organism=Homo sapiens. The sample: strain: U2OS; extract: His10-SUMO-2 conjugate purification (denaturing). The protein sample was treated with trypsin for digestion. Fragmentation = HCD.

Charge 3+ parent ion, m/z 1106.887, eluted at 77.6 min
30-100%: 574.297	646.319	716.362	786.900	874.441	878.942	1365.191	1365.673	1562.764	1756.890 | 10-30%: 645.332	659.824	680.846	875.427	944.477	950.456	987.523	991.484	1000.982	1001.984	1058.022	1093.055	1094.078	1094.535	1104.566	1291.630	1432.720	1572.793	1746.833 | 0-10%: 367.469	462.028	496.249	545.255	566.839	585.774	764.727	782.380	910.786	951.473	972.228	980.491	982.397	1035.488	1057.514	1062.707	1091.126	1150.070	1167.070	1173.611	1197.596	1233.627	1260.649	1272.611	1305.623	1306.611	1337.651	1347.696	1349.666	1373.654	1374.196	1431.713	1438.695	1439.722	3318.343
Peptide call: LPNHDTN[Deamidated]VVIQQAMPSPQSSSVITQAPSTNR
Conf.: low
Also possible: LPN[Deamidated]HDTNVVIQQAMPSPQSSSVITQAPSTNR (low)
Species: Homo sapiens
Matched peaks under the best match: 574.30 [y5+], 645.33 [y6+], 874.44 [y8+], 987.52 [y9+], 1173.61 [y11+], 1260.65 [y12+], 1347.70 [y13+], 1572.79 [y15+], 786.90 [y15++], 1756.89 [y17+], 878.94 [y17++], 944.48 [y18++], 991.48 [b9+], 496.25 [b9++], 1104.57 [b10+], 680.85 [b12++], 1431.71 [b13+], 716.36 [b13++], 1562.76 [b14+], 1746.83 [b16+], 1337.65 [b25++], 1035.49 [y20-NH3++]